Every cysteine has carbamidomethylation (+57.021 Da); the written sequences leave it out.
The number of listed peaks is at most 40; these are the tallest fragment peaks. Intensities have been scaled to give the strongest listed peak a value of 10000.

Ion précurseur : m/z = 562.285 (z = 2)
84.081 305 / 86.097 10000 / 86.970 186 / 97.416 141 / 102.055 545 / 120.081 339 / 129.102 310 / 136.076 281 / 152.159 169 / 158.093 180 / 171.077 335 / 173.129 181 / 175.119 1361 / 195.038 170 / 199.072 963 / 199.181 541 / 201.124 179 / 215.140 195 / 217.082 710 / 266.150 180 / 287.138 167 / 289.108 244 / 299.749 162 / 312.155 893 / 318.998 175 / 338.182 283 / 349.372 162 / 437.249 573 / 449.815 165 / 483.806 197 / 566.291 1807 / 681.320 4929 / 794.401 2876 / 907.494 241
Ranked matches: {"ESLLDEVYR": "99%"}
Mods: none | Formula: C49H78N12O18 | Monoisotopic mass: 1122.5557 Da | Bond coverage: 7 of 8 | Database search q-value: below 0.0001 | Observed mass: 1122.555 Da
Fragment annotation:
84.081 305 [unassigned] / 86.097 10000 [imm. L/I] / 86.970 186 [unassigned] / 97.416 141 [unassigned] / 102.055 545 [a1] / 120.081 339 [unassigned] / 129.102 310 [unassigned] / 136.076 281 [imm. Y] / 152.159 169 [unassigned] / 158.093 180 [y1-NH3] / 171.077 335 [unassigned] / 173.129 181 [int SL-CO] / 175.119 1361 [y1] / 195.038 170 [unassigned] / 199.072 963 [b2-H2O] / 199.181 541 [unassigned] / 201.124 179 [int SL] / 215.140 195 [unassigned] / 217.082 710 [b2] / 266.150 180 [unassigned] / 287.138 167 [unassigned] / 289.108 244 [unassigned] / 299.749 162 [unassigned] / 312.155 893 [b3-H2O] / 318.998 175 [unassigned] / 338.182 283 [y2] / 349.372 162 [unassigned] / 437.249 573 [y3] / 449.815 165 [unassigned] / 483.806 197 [unassigned] / 566.291 1807 [y4] / 681.320 4929 [y5] / 794.401 2876 [y6] / 907.494 241 [y7]

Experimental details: In terms of species, the sample is from Nitrososphaera viennensis EN76. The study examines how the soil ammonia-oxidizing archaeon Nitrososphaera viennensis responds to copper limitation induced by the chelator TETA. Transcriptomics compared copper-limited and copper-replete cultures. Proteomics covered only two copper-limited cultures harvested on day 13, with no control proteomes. Sample conditions: strain: EN76; material: cells; treatment: copper limitation (TETA chelator); time: 13 days; extract: TRIzol protein extract. Enzyme used for proteolysis: trypsin. MS instrument: Q Exactive Plus. Peaks come from MaxQuant's processed lists, in which most multiply charged fragments are given as 1+.